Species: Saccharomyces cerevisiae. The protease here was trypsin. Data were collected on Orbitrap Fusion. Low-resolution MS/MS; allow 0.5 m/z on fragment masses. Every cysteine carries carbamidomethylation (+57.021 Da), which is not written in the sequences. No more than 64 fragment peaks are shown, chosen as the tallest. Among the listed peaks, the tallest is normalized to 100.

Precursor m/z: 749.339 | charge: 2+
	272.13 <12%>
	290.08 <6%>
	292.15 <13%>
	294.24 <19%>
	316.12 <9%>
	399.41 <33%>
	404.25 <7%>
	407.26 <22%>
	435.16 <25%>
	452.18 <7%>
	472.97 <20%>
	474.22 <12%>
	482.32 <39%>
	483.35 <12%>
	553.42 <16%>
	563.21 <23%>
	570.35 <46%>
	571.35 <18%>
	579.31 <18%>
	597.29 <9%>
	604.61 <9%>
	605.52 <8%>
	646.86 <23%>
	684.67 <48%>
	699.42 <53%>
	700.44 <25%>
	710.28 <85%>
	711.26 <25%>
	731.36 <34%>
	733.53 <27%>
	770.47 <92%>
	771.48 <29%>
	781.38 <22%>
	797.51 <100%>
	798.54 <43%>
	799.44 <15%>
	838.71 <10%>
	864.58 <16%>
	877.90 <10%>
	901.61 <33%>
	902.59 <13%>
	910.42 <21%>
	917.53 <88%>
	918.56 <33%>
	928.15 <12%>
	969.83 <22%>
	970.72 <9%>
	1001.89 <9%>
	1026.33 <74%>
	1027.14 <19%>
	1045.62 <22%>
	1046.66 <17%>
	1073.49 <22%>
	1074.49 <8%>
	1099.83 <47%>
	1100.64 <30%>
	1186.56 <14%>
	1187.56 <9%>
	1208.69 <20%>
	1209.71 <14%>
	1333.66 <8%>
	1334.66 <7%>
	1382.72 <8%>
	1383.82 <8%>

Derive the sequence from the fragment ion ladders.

Precursor: m/z 749.339; charge: 2+; neutral mass: 1496.663 Da.

For the y series, read from the C-terminus and start from water plus a proton (19.018):
y2 294.24: +275.22 = maybe C(+57.02) + D, or F + K/Q, or K/Q + M(+15.99); order not shown
y3 407.26: +113.02 = L/I
y4 570.35: +163.09 = Y
y5 699.42: +129.07 = E
y6 770.47: +71.05 = A
y7 917.53: +147.06 = F
y8 1045.62: +128.09 = K/Q
y9 1208.69: +163.07 = Y
Between the last y ion and the whole peptide (MH+): 288.98 = maybe C(+57.02) + E; order not shown

The steps fix [288.98]Y(K/Q)FAEYL[275.22], where a mass stands for residues that they leave open. Read L as L or I.

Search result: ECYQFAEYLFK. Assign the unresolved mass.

Gap 288.98 -> EC(cam) (289.073)
Gap 275.22 -> FK (275.163)
Total: 1496.665 Da calculated, 1496.663 Da from the precursor.

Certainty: confident
Interpreted peaks:
* 272.13 = b2-H2O
* 290.08 = b2
* 294.24 = y2
* 407.26 = y3
* 435.16 = b3-H2O
* 563.21 = b4-H2O
* 570.35 = y4
* 571.35 = y4+i
* 684.67 = y10^2
* 699.42 = y5
* 700.44 = y5+i
* 710.28 = b5-H2O
* 770.47 = y6
* 771.48 = y6+i
* 781.38 = b6-H2O
* 910.42 = b7-H2O
* 917.53 = y7
* 918.56 = y7+i
* 1045.62 = y8
* 1046.66 = y8+i
* 1073.49 = b8-H2O
* 1074.49 = b8-H2O+i
* 1186.56 = b9-H2O
* 1208.69 = y9
* 1209.71 = y9+i
* 1333.66 = b10-H2O